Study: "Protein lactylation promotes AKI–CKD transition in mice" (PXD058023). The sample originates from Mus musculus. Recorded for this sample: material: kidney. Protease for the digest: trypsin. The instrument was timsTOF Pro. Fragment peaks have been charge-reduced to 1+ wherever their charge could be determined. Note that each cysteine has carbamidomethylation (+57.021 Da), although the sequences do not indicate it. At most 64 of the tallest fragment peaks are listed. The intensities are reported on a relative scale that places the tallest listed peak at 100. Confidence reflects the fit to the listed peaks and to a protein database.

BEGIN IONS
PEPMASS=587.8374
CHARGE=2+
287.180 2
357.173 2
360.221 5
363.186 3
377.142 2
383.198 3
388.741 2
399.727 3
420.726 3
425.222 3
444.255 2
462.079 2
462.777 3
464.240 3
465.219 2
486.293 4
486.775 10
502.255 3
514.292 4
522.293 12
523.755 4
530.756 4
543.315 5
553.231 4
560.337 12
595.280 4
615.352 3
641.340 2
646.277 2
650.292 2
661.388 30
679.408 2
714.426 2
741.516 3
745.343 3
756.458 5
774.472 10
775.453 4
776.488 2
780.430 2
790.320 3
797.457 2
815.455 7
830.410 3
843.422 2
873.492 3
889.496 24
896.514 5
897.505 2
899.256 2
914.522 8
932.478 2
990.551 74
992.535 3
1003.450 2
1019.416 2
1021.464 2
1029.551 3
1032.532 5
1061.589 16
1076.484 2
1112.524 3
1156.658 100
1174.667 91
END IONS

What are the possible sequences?
LATDLTK(lac)VNK (prob. 90%)

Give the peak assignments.
| m/z | ion |
|---|---|
| 360.221 | y3+ |
| 560.337 | y4+ |
| 661.388 | y5+ |
| 774.472 | y6+ |
| 889.496 | y7+ |
| 990.551 | y8+ |
| 1061.589 | y9+ |
| 514.292 | b5+ |
| 815.455 | b7+ |
| 914.522 | b8+ |
| 543.315 | y4-NH3+ |
| 756.458 | y6-H2O+ |
| 486.775 | y8-H2O++ |
| 522.293 | y9-H2O++ |
| 383.198 | b4-H2O+ |
| 896.514 | b8-H2O+ |
| 897.505 | b8-NH3+ |
| 486.293 | a5+ |
| 1174.667 | p+ |

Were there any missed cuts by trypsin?
No.

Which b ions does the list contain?
b5, b7 and b8.